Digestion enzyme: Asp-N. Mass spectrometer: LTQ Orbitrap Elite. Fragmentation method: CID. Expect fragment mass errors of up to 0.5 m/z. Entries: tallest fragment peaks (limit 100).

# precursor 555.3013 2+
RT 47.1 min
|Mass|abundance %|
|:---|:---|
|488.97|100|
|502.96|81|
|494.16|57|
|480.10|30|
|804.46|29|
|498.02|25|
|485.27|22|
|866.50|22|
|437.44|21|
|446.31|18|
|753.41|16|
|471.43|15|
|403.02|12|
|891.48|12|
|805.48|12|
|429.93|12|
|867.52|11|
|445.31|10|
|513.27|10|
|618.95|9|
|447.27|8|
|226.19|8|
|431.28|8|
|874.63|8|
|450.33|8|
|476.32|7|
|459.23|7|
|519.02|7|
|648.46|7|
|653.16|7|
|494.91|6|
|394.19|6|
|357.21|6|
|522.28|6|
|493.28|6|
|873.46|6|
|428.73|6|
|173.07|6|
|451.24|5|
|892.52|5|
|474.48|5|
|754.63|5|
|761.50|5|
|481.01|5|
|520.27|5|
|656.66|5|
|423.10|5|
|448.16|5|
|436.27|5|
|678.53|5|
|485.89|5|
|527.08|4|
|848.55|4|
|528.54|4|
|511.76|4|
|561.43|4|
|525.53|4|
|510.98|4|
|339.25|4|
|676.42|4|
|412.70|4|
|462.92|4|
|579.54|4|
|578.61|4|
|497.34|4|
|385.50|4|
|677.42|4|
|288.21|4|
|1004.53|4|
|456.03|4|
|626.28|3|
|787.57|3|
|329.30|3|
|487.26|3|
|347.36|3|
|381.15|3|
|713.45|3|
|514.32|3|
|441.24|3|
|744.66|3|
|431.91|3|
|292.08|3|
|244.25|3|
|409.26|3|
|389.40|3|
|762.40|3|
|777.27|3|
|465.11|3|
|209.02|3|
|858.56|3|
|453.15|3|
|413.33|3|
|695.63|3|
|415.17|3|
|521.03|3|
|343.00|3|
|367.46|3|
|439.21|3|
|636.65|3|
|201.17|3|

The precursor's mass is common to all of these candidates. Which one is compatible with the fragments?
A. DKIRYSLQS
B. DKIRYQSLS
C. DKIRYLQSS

DKIRYQSLS, candidate B. Matched b and y ions stand at 11 for A, 13 for B and 10 for C.

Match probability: 0.99
Peak assignments: 753.41 is y6; 866.50 is y7; 498.02 is y8(2+); 357.21 is b3; 513.27 is b4; 676.42 is b5; 804.46 is b6; 403.02 is b6(2+); 891.48 is b7; 446.31 is b7(2+); 1004.53 is b8; 502.96 is b8(2+); 201.17 is y2-18; 288.21 is y3-18; 488.97 is y8-18(2+); 226.19 is b2-18; 339.25 is b3-18; 873.46 is b7-18; 329.30 is a3; 514.32 is b4 iso1; 805.48 is b6 iso1; 867.52 is y7 iso1; 892.52 is b7 iso1